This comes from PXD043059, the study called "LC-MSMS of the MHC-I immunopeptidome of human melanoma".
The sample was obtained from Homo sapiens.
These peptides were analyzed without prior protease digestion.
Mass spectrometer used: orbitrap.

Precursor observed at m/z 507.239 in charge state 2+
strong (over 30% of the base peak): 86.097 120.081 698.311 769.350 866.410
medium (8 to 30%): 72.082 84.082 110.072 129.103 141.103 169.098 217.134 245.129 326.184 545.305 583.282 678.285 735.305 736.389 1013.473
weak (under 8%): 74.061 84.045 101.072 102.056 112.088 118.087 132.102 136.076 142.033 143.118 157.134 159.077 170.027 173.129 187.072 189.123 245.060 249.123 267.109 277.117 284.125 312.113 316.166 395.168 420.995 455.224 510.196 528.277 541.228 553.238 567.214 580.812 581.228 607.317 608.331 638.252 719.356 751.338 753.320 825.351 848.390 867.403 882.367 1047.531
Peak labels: {"866.410": "y9", "120.081": "immonium F", "769.350": "y8", "86.097": "immonium L/I", "698.311": "y7", "1013.473": "precursor", "110.072": "immonium H", "217.134": "a2", "326.184": "y3", "583.282": "y6", "245.129": "b2", "169.098": "internal-PA", "141.103": "internal-PA-CO", "102.056": "immonium E", "825.351": "b8", "132.102": "y1", "882.367": "b9", "284.125": "internal-PAD", "541.228": "internal-PADGAE", "848.390": "y9-H2O", "84.045": "immonium E-H2O", "751.338": "y8-H2O", "189.123": "y2", "455.224": "y4", "316.166": "b3", "267.109": "internal-EH", "187.072": "internal-AD", "159.077": "internal-AD-CO", "395.168": "internal-GAEH"}
Candidates:
1. FPADGAEHGL [99%]
Modifications: none; Elemental formula: C45H64N12O15; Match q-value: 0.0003; From protein: Obscurin-like protein 1 (OBSL1, O75147); Taxon: Homo sapiens; Precursor neutral mass: 1012.463 Da; Stretches of unproven order: G5-A6